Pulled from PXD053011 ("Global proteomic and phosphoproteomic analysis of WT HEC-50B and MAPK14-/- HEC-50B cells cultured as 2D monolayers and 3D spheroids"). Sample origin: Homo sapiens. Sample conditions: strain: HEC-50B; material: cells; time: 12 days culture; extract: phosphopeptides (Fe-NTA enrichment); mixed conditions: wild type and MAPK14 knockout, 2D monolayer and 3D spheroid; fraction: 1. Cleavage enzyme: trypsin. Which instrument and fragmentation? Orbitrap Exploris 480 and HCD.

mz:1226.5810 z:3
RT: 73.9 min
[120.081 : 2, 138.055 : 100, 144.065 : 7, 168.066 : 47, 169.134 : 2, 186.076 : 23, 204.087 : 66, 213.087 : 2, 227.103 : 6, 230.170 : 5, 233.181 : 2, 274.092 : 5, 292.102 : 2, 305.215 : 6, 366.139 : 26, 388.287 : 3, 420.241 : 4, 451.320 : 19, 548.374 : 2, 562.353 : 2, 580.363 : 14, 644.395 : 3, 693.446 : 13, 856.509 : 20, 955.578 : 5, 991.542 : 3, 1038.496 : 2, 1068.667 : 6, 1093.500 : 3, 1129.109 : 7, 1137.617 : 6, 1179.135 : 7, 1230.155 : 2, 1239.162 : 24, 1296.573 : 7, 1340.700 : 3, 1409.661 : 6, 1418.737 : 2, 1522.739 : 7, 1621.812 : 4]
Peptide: (+304.21)-DNATEEEILVYLEK(+304.21) plus an N-glycan near 1403 Da; its composition is open
Estimated confidence: 90%
Could also be: none
Observed mass: 3676.721 Da
Assigned peaks:
138.055 → HexNAc fragment oxonium
204.087 → HexNAc oxonium
168.066 → HexNAc-2H2O oxonium
366.139 → HexHexNAc oxonium
1239.162 → Y1++
186.076 → HexNAc-H2O oxonium
856.509 → y4+
451.320 → y1+
580.363 → y2+
693.446 → y3+
144.065 → HexNAc fragment oxonium
1137.617 → Y0++
1068.667 → y6+
305.215 → whole tag
955.578 → y5+
420.241 → b1+
1093.500 → b7+
1340.700 → Y2++
1418.737 → b10+
562.353 → y2-H2O+